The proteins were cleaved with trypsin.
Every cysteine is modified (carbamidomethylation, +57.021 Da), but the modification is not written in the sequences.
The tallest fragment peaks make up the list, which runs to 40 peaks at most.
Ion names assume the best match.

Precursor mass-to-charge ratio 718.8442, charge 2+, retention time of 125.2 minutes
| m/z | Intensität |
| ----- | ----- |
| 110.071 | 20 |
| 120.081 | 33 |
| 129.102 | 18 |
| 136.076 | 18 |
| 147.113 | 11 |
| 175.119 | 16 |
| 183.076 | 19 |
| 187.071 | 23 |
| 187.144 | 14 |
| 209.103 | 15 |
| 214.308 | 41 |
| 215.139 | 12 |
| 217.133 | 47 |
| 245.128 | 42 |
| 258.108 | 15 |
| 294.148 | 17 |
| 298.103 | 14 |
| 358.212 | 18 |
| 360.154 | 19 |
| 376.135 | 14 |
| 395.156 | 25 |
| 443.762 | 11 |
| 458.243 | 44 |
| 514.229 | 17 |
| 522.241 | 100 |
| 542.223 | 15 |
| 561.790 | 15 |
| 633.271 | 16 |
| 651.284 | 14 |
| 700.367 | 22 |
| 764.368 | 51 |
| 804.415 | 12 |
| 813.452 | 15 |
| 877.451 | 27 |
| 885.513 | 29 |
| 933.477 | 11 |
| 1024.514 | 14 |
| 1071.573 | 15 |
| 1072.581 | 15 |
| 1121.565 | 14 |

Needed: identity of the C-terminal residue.
K, that is, lysine.

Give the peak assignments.
147.113 y1 +K | 294.148 y2 +M[+15.9949] | 522.241 y4 +PM | 651.284 y5 +E | 764.368 y6 +L | 877.451 y7 +I | 1024.514 y8 +F | 1121.565 y9 +P | 129.102 y1-H2O | 458.243 y4-CH4SO | 633.271 y5-H2O | 700.367 y6-CH4SO | 813.452 y7-CH4SO | 183.076 b2-H2O | 298.103 b3-H2O | 395.156 b4-H2O | 542.223 b5-H2O | 187.071 int(AD) | 217.133 int(PF-CO) | 245.128 int(PF) | 358.212 int(PFI) | 360.154 int(DPF) | 376.135 int(PMM[+15.9949]) | 120.081 imm. F

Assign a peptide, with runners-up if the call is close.
EADPFILEPMM[+15.9949]K
Est. probability: 90%
Not ruled out: EADPFILEPM[+15.9949]MK 5%

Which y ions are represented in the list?
y1, y2, y4, y5, y6, y7, y8 and y9.

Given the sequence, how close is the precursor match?
The calculated value is m/z 718.8436, and the resulting error is +0.8 ppm.

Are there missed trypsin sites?
None.